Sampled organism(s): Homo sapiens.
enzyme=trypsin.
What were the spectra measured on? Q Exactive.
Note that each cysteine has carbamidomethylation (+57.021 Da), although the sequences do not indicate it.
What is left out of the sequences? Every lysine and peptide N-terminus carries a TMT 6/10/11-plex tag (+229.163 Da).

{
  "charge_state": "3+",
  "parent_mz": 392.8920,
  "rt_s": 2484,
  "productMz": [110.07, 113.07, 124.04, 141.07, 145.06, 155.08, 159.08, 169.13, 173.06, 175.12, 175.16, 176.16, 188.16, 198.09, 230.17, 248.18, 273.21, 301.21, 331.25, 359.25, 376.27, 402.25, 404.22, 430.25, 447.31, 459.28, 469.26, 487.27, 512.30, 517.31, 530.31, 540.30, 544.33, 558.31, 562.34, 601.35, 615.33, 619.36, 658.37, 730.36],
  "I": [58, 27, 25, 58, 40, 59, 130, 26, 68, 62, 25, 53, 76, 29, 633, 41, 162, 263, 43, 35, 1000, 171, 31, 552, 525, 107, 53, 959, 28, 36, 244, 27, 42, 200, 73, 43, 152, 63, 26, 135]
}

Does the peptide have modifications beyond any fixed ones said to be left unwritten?
No, there is none to report.

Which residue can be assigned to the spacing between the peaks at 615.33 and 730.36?
They sit 115.03 apart, and that matches aspartate (D) (residue mass 115.03).

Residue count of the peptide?
8 residues long.

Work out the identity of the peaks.
376.27 (y_1 +K); 447.31 (y_2 +A); 562.34 (y_3 +D); 619.36 (y_4 +G); 301.21 (b_1 +A); 430.25 (b_2 +E); 487.27 (b_3 +G); 558.31 (b_4 +A); 615.33 (b_5 +G); 730.36 (b_6 +D); 359.25 (y_1-NH3); 544.33 (y_3-H2O); 601.35 (y_4-H2O); 469.26 (b_3-H2O); 540.30 (b_4-H2O); 273.21 (a_1); 402.25 (a_2); 459.28 (a_3); 530.31 (a_4); 145.06 (internal GD-CO); 173.06 (internal GD); 230.17 (cleaved tag)

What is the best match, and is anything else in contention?
AEGAGDAK, probability 99%

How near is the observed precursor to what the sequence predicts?
The theoretical value, m/z 392.8923, yields a relative error of -0.9 ppm.

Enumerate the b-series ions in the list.
b1, b2, b3, b4, b5 and b6.